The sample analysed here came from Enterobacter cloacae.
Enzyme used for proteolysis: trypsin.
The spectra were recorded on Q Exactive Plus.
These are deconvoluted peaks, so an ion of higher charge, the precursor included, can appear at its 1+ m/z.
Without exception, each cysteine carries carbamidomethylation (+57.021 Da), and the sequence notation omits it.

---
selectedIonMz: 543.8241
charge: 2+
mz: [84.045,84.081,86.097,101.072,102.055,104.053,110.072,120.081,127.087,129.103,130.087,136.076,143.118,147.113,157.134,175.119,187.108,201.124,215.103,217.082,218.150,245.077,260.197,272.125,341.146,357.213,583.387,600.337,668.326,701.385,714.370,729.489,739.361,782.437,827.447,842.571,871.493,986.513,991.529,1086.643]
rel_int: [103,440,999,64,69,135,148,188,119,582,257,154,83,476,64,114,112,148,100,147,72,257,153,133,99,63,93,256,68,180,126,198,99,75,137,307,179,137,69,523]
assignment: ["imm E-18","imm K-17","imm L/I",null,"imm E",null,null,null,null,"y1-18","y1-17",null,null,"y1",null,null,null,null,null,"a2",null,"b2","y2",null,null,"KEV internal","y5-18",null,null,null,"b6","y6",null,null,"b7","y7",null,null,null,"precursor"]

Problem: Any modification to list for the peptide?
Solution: No, none.

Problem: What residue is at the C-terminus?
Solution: K, lysine.

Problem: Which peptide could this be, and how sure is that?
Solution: DELKEVLIK
Est. probability: 0.99
Alternative assignments: none found

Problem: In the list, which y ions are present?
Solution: y1, y2, y6 and y7.

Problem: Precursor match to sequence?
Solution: A theoretical m/z of 543.8239 puts the error at +0.4 ppm.

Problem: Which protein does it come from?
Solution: HAD family hydrolase (HWQ14_06335, A0A7H8UEW4), residues 66 to 74 (not unique: other genes encoding it, 9).

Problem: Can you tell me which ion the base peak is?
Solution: m/z 86.097 is labelled imm L/I, which refers to the immonium ion of leucine or isoleucine.